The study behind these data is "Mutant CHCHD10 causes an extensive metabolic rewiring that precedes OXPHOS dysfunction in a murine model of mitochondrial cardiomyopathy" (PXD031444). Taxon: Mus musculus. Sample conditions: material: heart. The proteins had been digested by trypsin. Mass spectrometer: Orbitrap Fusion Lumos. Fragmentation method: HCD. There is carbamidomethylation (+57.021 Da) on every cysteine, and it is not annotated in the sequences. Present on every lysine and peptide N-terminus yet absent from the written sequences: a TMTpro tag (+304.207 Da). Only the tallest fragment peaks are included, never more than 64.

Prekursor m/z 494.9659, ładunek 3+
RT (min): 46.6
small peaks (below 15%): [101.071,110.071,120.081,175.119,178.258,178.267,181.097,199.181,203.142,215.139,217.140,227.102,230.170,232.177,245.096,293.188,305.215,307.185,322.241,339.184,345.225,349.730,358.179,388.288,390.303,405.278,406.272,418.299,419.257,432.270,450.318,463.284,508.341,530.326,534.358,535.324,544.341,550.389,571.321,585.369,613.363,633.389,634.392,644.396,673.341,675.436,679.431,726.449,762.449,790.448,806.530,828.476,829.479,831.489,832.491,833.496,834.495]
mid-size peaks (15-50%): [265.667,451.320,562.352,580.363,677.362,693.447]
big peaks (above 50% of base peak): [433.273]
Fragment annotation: y1 451.320, y2 580.363, y3 693.447, y4 806.530, b1 433.273, b2 530.326, b3 677.362, b4 790.448, y2-H2O 562.352, y3-H2O 675.436, b3-CH4SO 613.363, b4-CH4SO 726.449, a1 405.278, a4 762.449, internal PM[Oxidation] 245.096, internal PM[Oxidation]I 358.179, Imm-Q 101.071, intact tag 305.215
Suggested sequence: QPM[Oxidation]ILEK
Assignment confidence: very strong
Modifications: oxidation on M3
Share of listed intensity explained: 60%
Bond coverage: 6 of 6
Protein's organism: Mus musculus
Order not fixed by the main ion series: none